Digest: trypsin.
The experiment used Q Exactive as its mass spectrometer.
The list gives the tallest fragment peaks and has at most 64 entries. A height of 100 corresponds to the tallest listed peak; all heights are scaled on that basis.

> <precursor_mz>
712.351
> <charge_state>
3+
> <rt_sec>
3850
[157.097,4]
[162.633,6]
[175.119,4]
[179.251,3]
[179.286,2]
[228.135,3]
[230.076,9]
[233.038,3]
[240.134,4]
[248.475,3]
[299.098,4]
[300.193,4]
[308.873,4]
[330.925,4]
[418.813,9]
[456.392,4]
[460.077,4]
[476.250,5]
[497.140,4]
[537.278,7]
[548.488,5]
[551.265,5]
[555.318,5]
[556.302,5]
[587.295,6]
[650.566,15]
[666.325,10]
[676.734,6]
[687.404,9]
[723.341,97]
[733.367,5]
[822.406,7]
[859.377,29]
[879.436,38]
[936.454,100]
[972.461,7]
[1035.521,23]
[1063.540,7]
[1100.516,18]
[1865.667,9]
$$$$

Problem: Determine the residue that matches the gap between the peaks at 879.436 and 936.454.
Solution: Observed difference: 57.018. Matching residue: glycine (G). Residue mass: 57.021.

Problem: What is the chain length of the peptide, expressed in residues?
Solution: A total of 20 residues.

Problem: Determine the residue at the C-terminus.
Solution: Arginine, i.e. R.

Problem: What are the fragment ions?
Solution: 175.119 = y1, 537.278 = y4, 666.325 = y5, 723.341 = y6, 822.406 = y7, 879.436 = y8, 936.454 = y9, 1035.521 = y10, 230.076 = b2, 859.377 = b8, 972.461 = b9, 1100.516 = b10, 299.098 = b3-H2O, 157.097 = internal-VG, 228.135 = internal-QV

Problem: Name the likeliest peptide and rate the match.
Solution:
1) NDSVEKADIQVGGVGESQFR (prob. 99%)